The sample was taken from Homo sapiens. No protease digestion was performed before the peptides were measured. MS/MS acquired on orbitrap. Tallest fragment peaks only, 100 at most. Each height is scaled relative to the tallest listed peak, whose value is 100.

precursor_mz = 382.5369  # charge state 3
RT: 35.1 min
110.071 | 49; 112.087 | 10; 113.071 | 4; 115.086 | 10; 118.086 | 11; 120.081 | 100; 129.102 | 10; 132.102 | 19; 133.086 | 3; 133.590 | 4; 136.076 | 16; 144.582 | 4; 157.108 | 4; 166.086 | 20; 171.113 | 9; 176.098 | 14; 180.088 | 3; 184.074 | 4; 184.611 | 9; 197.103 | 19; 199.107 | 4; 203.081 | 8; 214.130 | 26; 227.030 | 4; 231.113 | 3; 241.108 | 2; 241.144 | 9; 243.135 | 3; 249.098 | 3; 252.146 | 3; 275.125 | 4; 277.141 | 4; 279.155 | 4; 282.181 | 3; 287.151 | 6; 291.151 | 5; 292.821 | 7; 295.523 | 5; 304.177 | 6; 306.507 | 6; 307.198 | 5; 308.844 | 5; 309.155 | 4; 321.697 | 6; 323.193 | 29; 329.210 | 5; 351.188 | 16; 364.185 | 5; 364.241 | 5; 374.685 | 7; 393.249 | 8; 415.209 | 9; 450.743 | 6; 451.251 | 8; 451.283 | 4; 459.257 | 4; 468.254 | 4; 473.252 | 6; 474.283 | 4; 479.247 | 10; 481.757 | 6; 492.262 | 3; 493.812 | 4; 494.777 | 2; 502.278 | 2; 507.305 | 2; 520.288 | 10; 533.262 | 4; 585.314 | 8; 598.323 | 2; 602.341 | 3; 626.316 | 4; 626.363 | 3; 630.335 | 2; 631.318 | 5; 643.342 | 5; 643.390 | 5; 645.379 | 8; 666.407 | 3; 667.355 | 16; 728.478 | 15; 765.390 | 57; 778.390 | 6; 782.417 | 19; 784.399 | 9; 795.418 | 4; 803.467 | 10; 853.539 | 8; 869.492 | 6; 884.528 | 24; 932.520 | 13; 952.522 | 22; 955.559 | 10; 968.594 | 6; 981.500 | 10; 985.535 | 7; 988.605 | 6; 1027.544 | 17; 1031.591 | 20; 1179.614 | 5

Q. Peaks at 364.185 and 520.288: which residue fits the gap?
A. With a residue mass of 156.101, arginine (R) matches the gap of 156.103.

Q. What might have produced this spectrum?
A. GRHQFRPTF - 99%

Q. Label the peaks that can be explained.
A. y(1)+ at 166.086, y(3)+ at 364.185, y(4)+ at 520.288, y(5)+ at 667.355, y(6)+ at 795.418, b(2)+ at 214.130, b(3)+ at 351.188, b(3)++ at 176.098, b(4)+ at 479.247, b(5)+ at 626.316, b(6)+ at 782.417, y(4)-H2O+ at 502.278, y(6)-NH3+ at 778.390, b(2)-NH3+ at 197.103, b(6)-NH3+ at 765.390, b(8)-H2O++ at 481.757, a(3)+ at 323.193, a(4)+ at 451.251, a(5)+ at 598.323, internal PT-CO at 171.113, internal PT at 199.107, internal FR at 304.177, H immonium at 110.071, R-NH3 immonium at 112.087, F immonium at 120.081

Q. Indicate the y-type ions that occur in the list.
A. y1, y3, y4, y5 and y6.

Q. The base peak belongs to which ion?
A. The peak at m/z 120.081 belongs to F immonium, i.e. the immonium ion of phenylalanine.

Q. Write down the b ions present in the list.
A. b2, b3, b4, b5 and b6.